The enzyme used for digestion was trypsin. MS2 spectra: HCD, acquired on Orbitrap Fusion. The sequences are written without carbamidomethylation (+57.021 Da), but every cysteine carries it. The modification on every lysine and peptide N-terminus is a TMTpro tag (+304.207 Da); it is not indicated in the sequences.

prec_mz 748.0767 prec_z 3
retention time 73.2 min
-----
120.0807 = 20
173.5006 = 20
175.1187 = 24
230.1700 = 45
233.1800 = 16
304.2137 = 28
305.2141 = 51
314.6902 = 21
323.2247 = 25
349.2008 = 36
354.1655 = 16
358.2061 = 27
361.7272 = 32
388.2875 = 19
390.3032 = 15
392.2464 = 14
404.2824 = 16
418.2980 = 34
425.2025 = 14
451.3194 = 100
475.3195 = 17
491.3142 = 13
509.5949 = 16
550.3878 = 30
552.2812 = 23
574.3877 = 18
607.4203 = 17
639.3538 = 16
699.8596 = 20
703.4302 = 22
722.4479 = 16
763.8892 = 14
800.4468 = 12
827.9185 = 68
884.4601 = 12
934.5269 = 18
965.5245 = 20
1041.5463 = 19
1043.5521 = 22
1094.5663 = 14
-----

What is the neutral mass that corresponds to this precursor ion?
2241.208 Da, found by subtracting 1.00728 from the m/z and multiplying the difference by 3.

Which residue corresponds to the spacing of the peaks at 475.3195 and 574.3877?
A gap of 99.0682 fits valine (V), residue mass 99.0684.

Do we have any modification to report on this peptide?
No, nothing to report.

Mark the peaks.
y1 = 451.32 | cleaved tag = 305.21 | b1 = 418.30 | y3^2 = 361.73 | y2^2 = 304.21 | b4 = 703.43 | F immonium = 120.08 | b6 = 965.52 | y5 = 934.53 | b3 = 574.39 | b2 = 475.32 | y2 = 607.42 | y8^2 = 639.35 | y3 = 722.45 | a1 = 390.30 | b7 = 1094.57 | y12^2 = 884.46

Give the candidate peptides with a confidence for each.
{"LGVEFDEITPDDRK": "99%"}

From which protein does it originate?
Fatty acid-binding protein, adipocyte (Fabp4, P70623), residues 67 to 80 (shared; other genes: 1).

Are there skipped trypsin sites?
Yes, 1; the enzyme did not cut after R13.

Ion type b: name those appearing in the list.
b1, b2, b3, b4, b6 and b7.

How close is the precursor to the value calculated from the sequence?
The m/z should be 748.0785 in theory, so the error is -2.5 ppm.